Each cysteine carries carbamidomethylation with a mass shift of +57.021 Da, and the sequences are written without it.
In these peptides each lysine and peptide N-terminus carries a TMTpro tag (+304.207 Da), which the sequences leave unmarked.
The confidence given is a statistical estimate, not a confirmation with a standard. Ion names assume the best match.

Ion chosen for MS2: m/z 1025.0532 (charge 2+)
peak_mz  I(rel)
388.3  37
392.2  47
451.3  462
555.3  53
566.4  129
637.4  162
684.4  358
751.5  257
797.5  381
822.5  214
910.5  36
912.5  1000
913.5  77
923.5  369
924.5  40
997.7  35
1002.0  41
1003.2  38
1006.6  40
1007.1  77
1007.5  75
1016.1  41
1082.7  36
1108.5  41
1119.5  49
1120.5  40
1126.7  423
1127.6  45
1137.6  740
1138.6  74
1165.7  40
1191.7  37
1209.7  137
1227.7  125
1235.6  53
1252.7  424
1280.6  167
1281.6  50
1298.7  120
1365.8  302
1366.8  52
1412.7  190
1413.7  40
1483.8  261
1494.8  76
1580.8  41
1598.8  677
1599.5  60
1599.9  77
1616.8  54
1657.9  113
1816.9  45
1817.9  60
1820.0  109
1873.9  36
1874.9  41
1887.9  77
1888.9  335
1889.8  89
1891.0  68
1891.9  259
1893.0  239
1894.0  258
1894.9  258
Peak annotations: b1 (392.2), y1 (451.3), b2 (555.3), y2 (566.4), y3 (637.4), b3 (684.4), y4 (751.5), b4 (797.5), y5 (822.5), b5 (912.5), b5 iso1 (913.5), y6 (923.5), y6 iso1 (924.5), a6 (997.7), y7-H2O (1006.6), precursor-H2O++ (1016.1), b7-H2O (1108.5), b7 (1126.7), b7 iso1 (1127.6), y8 (1137.6), y8 iso1 (1138.6), b8-H2O (1209.7), b8 (1227.7), y9-NH3 (1235.6), y9 (1252.7), b9-H2O (1280.6), b9-H2O iso1 (1281.6), b9 (1298.7), y10 (1365.8), y10 iso1 (1366.8), b10 (1412.7), b10 iso1 (1413.7), b11 (1483.8), y11 (1494.8), b12-H2O (1580.8), b12 (1598.8), y12 (1657.9)
Rank 1: SYEIDLTTANADK (99%)
Theoretical neutral mass: 2048.0923 Da
Mass error: -0.2 ppm
Intensity explained: 75%
Cleavages seen: 11 of 12
Protein: Histone protein Lsr2 (KY5_4486, A0A291QDE4)
Protein positions: 30-42
Organism: Streptomyces formicae
Measured neutral mass: 2048.092 Da
Residues the ladder does not order: L6-T7

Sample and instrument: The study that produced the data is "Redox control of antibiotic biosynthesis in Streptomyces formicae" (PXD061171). Organism of origin: Streptomyces formicae. Sample conditions: material: whole-cell biomass; medium: SFM agar; time: 5 days growth. The peptides come from proteins digested with trypsin. Recorded with CID fragmentation (instrument: Orbitrap Eclipse). Fragment masses are of low resolution, good to about 0.5 m/z.